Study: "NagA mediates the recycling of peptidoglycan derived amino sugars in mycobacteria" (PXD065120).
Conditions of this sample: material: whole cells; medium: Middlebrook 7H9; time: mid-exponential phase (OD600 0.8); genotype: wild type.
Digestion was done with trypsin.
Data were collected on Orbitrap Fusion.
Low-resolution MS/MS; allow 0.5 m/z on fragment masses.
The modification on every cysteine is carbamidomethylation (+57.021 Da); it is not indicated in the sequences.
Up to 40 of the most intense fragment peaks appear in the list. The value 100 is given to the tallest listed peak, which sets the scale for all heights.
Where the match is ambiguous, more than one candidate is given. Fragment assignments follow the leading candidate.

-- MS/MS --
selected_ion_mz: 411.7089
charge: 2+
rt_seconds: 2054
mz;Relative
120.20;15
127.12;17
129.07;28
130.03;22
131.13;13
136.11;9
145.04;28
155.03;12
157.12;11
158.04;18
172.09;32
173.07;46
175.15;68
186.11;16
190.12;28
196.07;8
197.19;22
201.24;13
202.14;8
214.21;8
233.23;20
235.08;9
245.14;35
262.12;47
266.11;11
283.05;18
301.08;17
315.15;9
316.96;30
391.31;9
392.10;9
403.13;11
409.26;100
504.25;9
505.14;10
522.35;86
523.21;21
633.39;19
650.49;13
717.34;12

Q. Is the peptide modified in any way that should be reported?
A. Negative.

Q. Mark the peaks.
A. 175.15 -> y1, 262.12 -> y2, 409.26 -> y3, 522.35 -> y4, 650.49 -> y5, 173.07 -> b2, 301.08 -> b3, 157.12 -> y1-H2O, 245.14 -> y2-NH3, 633.39 -> y5-NH3, 155.03 -> b2-H2O, 283.05 -> b3-H2O, 145.04 -> a2, 120.20 -> Imm-F, 523.21 -> y4+i

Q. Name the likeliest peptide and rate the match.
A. DGQLFSR
P(correct): 0.99

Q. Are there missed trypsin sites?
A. Zero.